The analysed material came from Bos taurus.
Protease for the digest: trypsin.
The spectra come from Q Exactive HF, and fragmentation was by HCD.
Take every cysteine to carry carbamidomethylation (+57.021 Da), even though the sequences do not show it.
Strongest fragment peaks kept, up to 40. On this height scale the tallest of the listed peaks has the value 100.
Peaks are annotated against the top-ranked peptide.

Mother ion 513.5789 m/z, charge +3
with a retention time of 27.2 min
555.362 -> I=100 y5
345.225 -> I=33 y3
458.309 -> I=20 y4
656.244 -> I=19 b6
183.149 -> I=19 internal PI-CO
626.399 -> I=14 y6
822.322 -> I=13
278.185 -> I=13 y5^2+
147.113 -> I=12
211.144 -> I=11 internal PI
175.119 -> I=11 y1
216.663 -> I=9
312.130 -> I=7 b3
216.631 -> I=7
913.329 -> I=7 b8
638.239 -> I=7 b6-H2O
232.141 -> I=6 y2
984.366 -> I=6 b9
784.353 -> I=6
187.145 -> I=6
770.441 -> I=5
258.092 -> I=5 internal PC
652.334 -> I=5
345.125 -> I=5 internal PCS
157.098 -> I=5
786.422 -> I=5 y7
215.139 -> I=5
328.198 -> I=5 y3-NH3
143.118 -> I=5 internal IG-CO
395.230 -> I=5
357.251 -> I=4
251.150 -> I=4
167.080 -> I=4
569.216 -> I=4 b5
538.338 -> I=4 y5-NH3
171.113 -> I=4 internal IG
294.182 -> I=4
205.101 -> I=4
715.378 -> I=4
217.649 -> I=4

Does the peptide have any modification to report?
No modifications to list.

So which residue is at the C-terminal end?
Arginine [R].

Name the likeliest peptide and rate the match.
SSHPCSPCAPIIGR [confident, 99%]

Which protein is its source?
Tetraspanin-13 (TSPAN13, Q3ZBV0), residues 147 to 160.

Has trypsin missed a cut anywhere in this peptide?
It has none.

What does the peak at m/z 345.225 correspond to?
m/z 345.225 is y3: the last 3 residues (IGR), charge 1+.

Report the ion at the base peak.
The identity of the m/z 555.362 peak is y5: the last 5 residues (PIIGR), charge 1+.